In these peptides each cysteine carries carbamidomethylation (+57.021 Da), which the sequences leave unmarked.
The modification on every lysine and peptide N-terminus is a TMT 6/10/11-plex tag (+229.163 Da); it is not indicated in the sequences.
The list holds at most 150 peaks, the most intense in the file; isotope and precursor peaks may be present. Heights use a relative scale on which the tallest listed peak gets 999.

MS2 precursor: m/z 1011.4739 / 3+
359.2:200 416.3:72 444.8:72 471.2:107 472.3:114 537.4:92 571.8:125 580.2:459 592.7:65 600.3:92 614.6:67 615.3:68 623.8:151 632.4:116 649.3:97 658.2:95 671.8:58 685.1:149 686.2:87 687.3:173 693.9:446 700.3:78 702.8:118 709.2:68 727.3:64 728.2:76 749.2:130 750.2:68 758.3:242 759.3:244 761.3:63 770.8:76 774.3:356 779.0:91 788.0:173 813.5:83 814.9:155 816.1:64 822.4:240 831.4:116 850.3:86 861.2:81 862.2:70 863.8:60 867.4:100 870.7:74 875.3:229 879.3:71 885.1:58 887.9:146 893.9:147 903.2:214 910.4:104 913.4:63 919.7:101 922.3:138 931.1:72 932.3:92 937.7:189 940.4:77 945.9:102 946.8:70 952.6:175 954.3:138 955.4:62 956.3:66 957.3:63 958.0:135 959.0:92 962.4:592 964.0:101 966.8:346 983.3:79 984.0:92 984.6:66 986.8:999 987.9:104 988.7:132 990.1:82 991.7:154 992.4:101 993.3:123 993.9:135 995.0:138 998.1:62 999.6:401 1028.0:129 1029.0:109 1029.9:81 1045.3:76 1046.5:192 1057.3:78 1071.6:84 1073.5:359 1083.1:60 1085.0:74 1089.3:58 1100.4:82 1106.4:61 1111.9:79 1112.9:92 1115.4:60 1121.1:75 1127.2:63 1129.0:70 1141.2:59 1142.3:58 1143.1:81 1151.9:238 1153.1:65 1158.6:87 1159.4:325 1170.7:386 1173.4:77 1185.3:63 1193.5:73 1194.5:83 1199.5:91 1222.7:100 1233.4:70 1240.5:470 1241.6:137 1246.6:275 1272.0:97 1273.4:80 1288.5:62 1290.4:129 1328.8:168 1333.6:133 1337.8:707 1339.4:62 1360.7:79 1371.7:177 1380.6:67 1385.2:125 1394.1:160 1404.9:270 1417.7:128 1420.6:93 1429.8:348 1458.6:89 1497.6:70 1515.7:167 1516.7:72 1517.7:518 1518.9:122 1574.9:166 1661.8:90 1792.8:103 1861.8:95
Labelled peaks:
  472.3 y4
  600.3 y5
  687.3 y6
  774.3 y7
  1073.5 y10
  537.4 y10++
  1240.5 y11
  1371.7 y12
  1458.6 y13
  1515.7 y14
  758.3 y14++
  814.9 y15++
  850.3 y16++
  893.9 y17++
  937.7 y18++
  993.9 y19++
  632.4 b4
  761.3 b5
  875.3 b6
  1046.5 b8
  1159.4 b9
  580.2 b9++
  1246.6 b10
  1333.6 b11
  1517.7 b13
  759.3 b13++
  1574.9 b14
  788.0 b14++
  1661.8 b15
  831.4 b15++
  1792.8 b16
  1173.4 b21++
  1394.1 b25++
  1429.8 b26++
  1360.7 y13-H3PO4
  1497.6 y14-H2O
  779.0 b14-H2O++
  822.4 b15-H2O++
  1861.8 b17-H3PO4
  1121.1 b20-H2O++
  1272.0 b23-H2O++
  1385.2 b25-H2O++
  1380.6 b26-H3PO4++
  1420.6 b26-H2O++
  359.2 y3 or b1
  1337.8 y26++ or b24++
  1241.6 y11 M+1
  1516.7 y14 M+1
Leading candidate: ESADENGNLSSALGSMS(ph)PTTSSQILAR
Est. probability: 98%
Mods: phosphorylation on S17
Formula: C117[13C]4H204N34[15N]O51PS
Precursor error: -0.3 ppm
Backbone bonds with an ion: 19 of 26
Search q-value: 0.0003
Protein: Hairy/enhancer-of-split related with YRPW motif protein 1 (HEY1, Q9Y5J3)
Position in protein: 24-50
Precursor neutral mass: 3031.400 Da
Residues the ladder does not order: E1-D4, G7-N8, P18-T20

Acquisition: Sample from Homo sapiens. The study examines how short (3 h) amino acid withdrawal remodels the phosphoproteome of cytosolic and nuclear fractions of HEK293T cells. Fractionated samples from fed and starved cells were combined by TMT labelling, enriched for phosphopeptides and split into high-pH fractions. Protease: trypsin. Spectra from Orbitrap Fusion Lumos, fragmentation method CID. Fragment m/z values are accurate only to about 0.5.